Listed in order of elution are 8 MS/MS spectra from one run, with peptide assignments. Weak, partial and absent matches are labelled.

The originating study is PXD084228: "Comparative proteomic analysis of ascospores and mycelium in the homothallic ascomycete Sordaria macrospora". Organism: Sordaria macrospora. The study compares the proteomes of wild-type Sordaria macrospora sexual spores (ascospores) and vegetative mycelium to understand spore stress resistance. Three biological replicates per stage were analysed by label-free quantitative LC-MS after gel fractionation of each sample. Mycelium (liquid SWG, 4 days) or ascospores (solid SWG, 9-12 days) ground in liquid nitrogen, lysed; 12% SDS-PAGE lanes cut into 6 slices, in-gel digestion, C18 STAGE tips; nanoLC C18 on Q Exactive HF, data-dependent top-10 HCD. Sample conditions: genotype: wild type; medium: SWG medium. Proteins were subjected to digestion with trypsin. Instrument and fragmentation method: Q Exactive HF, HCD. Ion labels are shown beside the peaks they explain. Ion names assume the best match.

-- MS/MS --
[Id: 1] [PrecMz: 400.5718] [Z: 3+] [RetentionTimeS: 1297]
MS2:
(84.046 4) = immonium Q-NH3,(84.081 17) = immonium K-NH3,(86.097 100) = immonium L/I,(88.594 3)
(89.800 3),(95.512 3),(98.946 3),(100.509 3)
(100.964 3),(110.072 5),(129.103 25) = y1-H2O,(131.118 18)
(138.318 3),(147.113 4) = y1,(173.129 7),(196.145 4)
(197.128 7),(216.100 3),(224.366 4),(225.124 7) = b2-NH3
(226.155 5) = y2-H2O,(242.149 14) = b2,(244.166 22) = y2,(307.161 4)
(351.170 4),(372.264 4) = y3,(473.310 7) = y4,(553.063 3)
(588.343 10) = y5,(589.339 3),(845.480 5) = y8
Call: LQIGSLDTKPK (very strong)

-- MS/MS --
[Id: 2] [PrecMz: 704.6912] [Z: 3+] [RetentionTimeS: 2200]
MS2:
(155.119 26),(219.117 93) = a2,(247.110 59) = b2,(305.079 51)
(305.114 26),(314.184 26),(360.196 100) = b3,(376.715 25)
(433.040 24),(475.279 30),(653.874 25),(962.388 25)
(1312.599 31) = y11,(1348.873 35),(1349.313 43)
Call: M[Oxidation]VLVGAGGVPHEQLVEM[Oxidation]ADK (weak)

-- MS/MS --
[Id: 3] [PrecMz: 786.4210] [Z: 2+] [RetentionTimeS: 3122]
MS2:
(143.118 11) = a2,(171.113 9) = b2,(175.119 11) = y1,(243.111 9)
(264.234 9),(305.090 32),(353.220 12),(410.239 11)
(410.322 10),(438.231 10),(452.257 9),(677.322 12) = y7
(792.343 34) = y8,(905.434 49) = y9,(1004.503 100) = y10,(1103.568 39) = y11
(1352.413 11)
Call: GLLNAVVIDESAASGR (strong)

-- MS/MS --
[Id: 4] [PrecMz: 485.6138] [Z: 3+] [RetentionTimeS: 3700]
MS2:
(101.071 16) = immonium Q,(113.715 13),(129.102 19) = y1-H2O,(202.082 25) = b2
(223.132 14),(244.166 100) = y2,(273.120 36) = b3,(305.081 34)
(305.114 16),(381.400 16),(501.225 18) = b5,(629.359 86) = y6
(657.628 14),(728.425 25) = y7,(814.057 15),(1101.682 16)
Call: SNAIDLLVSGQLPK (strong)

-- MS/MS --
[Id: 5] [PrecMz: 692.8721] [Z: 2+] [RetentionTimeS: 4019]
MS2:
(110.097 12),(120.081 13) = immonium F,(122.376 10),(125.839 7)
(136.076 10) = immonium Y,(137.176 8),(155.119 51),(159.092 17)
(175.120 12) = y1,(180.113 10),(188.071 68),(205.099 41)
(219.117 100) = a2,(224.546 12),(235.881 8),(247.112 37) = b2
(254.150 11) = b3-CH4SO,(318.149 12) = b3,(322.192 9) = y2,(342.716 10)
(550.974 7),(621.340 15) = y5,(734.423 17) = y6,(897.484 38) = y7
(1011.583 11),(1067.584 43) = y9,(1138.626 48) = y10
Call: M[Oxidation]VAGLYLGEIFR (very strong)

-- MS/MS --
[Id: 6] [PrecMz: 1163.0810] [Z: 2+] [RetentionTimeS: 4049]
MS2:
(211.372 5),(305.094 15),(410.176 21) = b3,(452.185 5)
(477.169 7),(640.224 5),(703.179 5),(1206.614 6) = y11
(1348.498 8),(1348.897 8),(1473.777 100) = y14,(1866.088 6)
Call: VYM[Oxidation]VDDIPGIETSPLAQAYAR (weak)

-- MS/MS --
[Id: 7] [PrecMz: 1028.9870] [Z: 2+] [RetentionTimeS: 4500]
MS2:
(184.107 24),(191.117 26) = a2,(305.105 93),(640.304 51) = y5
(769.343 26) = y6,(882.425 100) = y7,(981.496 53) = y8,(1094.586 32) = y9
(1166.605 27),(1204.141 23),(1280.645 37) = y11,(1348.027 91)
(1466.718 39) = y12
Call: AFQDEWDALVLESYNTR (strong)

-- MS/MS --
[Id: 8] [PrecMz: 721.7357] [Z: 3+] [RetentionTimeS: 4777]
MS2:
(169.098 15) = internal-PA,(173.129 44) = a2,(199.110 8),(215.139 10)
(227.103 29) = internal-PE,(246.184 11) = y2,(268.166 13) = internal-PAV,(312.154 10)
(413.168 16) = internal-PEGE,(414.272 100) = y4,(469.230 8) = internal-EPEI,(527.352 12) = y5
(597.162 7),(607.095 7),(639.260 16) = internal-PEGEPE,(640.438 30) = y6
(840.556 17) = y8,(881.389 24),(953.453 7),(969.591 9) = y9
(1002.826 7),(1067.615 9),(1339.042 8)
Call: SLPEGEPEIEIESLIIPAVK (strong)